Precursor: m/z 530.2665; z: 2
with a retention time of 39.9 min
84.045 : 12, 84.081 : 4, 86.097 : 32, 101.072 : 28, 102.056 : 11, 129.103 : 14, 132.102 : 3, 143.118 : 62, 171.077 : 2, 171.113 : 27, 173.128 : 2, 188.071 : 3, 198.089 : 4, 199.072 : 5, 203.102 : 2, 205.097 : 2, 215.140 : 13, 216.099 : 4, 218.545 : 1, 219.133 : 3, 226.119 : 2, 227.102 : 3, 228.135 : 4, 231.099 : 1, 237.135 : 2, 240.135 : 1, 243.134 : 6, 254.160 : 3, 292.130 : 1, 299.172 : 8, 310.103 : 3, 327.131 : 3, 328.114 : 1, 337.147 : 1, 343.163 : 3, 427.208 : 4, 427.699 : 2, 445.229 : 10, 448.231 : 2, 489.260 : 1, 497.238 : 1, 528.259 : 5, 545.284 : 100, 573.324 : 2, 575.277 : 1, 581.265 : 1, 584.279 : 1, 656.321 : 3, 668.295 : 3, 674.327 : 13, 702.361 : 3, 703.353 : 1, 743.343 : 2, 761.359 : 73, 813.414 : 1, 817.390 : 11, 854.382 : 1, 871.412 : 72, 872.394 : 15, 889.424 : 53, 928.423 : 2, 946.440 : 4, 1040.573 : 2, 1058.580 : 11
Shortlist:
1. AVQSEPRSW: firm
Elemental formula: C46H70N14O15; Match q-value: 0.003; Species: Homo sapiens; Neutral mass: 1058.518 Da; Order taken from the database: A1-V2
Identified fragments:
84.045 : 12 "E-H2O immonium", 84.081 : 4 "?", 86.097 : 32 "?", 101.072 : 28 "Q immonium", 102.056 : 11 "E immonium", 129.103 : 14 "?", 132.102 : 3 "?", 143.118 : 62 "a2", 171.077 : 2 "?", 171.113 : 27 "b2", 173.128 : 2 "?", 188.071 : 3 "?", 198.089 : 4 "int(QS-H2O)", 199.072 : 5 "?", 203.102 : 2 "?", 205.097 : 2 "y1", 215.140 : 13 "?", 216.099 : 4 "int(QS)", 218.545 : 1 "?", 219.133 : 3 "?", 226.119 : 2 "?", 227.102 : 3 "int(EP)", 228.135 : 4 "int(VQ)", 231.099 : 1 "?", 237.135 : 2 "?", 240.135 : 1 "?", 243.134 : 6 "?", 254.160 : 3 "int(PR)", 292.130 : 1 "y2", 299.172 : 8 "b3", 310.103 : 3 "?", 327.131 : 3 "?", 328.114 : 1 "?", 337.147 : 1 "?", 343.163 : 3 "?", 427.208 : 4 "?", 427.699 : 2 "?", 445.229 : 10 "?", 448.231 : 2 "y3", 489.260 : 1 "?", 497.238 : 1 "b5-H2O", 528.259 : 5 "y4-NH3", 545.284 : 100 "y4", 573.324 : 2 "?", 575.277 : 1 "?", 581.265 : 1 "?", 584.279 : 1 "?", 656.321 : 3 "y5-H2O", 668.295 : 3 "?", 674.327 : 13 "y5", 702.361 : 3 "?", 703.353 : 1 "?", 743.343 : 2 "y6-H2O", 761.359 : 73 "y6", 813.414 : 1 "?", 817.390 : 11 "?", 854.382 : 1 "?", 871.412 : 72 "y7-H2O", 872.394 : 15 "y7-NH3", 889.424 : 53 "y7", 928.423 : 2 "?", 946.440 : 4 "?", 1040.573 : 2 "?", 1058.580 : 11 "?"

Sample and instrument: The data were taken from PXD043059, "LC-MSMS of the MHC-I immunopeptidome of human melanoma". The sample was sourced from Homo sapiens. Sample details: extract: MHC class I immunoprecipitated peptides. These peptides were analyzed without prior protease digestion. Spectra from orbitrap.